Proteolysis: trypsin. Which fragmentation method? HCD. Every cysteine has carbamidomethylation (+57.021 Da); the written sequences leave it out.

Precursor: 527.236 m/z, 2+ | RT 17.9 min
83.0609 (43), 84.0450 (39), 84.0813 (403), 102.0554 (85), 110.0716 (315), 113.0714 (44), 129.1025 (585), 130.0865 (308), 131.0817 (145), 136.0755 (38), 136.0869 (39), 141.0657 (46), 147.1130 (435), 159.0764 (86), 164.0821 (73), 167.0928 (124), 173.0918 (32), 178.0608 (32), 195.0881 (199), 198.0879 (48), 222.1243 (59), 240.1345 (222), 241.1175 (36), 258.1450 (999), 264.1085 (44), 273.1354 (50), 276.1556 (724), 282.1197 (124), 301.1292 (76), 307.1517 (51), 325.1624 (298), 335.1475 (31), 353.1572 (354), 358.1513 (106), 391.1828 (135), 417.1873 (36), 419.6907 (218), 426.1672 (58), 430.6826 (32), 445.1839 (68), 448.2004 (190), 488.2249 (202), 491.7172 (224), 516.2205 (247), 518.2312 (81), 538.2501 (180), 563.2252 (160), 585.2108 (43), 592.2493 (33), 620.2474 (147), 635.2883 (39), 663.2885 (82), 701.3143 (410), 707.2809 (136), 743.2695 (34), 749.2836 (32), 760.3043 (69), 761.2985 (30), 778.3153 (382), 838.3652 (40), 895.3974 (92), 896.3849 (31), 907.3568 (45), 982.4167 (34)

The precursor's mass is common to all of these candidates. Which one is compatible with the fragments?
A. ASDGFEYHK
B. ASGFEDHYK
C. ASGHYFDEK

Answer: C

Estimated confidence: almost certain
Peak labels: y2-H2O (258.15); y2 (276.16); y1-H2O (129.10); y1 (147.11); y5 (701.31); imm(K-NH3) (84.08); b7 (778.32); b4 (353.16); imm(H) (110.07); y1-NH3 (130.09); a4 (325.16); b5 (516.22); y8 2+ (491.72); y6 2+ (419.69); a5 (488.22); GH internal (195.09); y7 2+ (448.20); y4 (538.25); HYFD internal (563.23); a2 (131.08); y3 (391.18); GH-CO internal (167.09); SGH internal (282.12); GHY internal (358.15); y7 (895.40); b2 (159.08); imm(E) (102.06); b6 (663.29); prec-H2O 2+ (518.23); HY internal (301.13); b7-H2O (760.30); SGHY internal (445.18); YFD internal (426.17); HY-CO internal (273.14); b3-H2O (198.09); b2-H2O (141.07); b8 (907.36); SGH-H2O internal (264.11); y6 (838.37); imm(E-H2O) (84.05); imm(Y) (136.08); b4-H2O (335.15)